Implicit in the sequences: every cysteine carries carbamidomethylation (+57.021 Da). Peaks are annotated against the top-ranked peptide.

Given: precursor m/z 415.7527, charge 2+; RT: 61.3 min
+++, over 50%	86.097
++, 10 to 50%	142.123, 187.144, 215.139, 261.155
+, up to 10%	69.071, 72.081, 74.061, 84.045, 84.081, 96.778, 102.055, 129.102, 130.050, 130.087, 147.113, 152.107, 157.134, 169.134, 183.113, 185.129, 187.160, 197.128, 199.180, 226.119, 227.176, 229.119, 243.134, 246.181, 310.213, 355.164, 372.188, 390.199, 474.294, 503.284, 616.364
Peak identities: 147.113 y1 +K; 261.155 y2 +N; 390.199 y3 +E; 503.284 y4 +I; 616.364 y5 +L; 215.139 b2 +IT; 129.102 y1-H2O; 130.087 y1-NH3; 372.188 y3-H2O; 197.128 b2-H2O; 310.213 b3-H2O; 187.144 a2; 199.180 internal LI-CO; 227.176 internal LI; 243.134 internal IE; 74.061 immonium T; 84.045 immonium E-H2O; 84.081 immonium K-NH3; 86.097 immonium L/I; 102.055 immonium E
Candidates:
1. ITLIENK (very high)
Theoretical neutral mass: 829.4909 Da
Precursor error: -0.1 ppm
Matched intensity: 81%
Bonds covered: 5 of 6
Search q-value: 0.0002
Protein: GTP cyclohydrolase 1 (folE, P0A6T7)
Protein positions: 87-93
Protein's organism: Escherichia coli
Observed mass: 829.491 Da
Stretches of unproven order: I1-T2

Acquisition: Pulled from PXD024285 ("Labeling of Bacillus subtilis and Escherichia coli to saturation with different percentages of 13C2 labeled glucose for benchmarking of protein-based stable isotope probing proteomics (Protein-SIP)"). The study's record names Escherichia coli and Bacillus subtilis subsp. subtilis 6051-HGW. The sample: strain: K12; material: cells; medium: M9 minimal medium with glucose; treatment: glucose-2-13C labeling; dose: 0% 13C2 glucose (natural abundance). Digestion: trypsin. Acquired on Q Exactive Plus with HCD.